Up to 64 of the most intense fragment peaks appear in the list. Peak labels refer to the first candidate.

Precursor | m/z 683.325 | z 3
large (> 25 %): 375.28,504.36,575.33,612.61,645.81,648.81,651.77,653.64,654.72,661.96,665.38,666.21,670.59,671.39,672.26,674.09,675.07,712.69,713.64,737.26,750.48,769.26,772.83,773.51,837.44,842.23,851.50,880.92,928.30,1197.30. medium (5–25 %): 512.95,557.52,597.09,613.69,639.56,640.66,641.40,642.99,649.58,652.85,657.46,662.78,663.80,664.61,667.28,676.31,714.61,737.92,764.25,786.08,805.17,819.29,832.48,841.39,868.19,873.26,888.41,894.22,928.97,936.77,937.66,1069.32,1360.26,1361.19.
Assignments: y3 = 375.28 | y4 = 504.36 | y5 = 575.33 | y7 = 851.50 | b7 = 819.29 | b12++ = 737.26 | b13++ = 772.83 | b14++ = 837.44 | b15++ = 880.92 | b16++ = 937.66 | b8-H2O = 888.41
Call: FIANDEESYQYLAESIR (confidence 0.99)
Formula: C91H134N22O32
Bonds covered: 7 of 16

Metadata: Organisms in this study: Bathymodiolus thermophilus and Bathymodiolus azoricus. Conditions of this sample: material: gill tissue. The proteins underwent trypsin digestion. Fragment m/z values are accurate only to about 0.5.